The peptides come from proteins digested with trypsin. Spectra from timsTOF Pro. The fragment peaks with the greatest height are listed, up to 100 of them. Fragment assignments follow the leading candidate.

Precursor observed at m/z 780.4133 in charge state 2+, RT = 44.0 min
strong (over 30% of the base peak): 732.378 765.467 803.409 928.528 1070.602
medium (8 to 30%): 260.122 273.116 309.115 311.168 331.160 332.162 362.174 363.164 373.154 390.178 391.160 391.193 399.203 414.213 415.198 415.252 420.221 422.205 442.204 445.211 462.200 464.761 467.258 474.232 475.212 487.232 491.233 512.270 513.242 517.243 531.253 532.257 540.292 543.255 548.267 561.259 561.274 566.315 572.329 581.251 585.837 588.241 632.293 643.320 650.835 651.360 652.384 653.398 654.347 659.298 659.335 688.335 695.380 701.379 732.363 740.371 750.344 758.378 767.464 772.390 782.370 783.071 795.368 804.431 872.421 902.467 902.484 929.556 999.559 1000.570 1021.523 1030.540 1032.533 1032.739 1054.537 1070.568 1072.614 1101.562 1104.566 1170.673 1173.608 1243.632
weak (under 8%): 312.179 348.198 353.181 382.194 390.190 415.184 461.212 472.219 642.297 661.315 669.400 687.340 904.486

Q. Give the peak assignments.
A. 312.179 is y(2) +HR; 652.384 is y(5) +IQV; 765.467 is y(6) +L; 928.528 is y(7) +Y; 464.761 is y(7)²⁺; 999.559 is y(8) +A; 1070.602 is y(9) +A; 701.379 is y(12)²⁺ +TMV; 260.122 is b(3) +SAT; 391.160 is b(4) +M; 561.274 is b(6) +VA; 632.293 is b(7) +A; 795.368 is b(8) +Y; 1021.523 is b(10) +LI; 373.154 is b(4)-H2O; 472.219 is b(5)-H2O; 543.255 is b(6)-H2O; 363.164 is a(4); 332.162 is int(TMV); 1000.570 is y(8) iso1

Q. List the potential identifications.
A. SATMVAAYLIQVHR (confident)
Likely interfering peptide: SVMAAAQVAGLNC[Carbamidomethyl]LR, charge 2, m/z 780.90; its peaks: 531.253 is b(6); 732.378 is y(6); 758.378 is b(8); 803.409 is y(7); 902.484 is y(8); 1030.540 is y(9)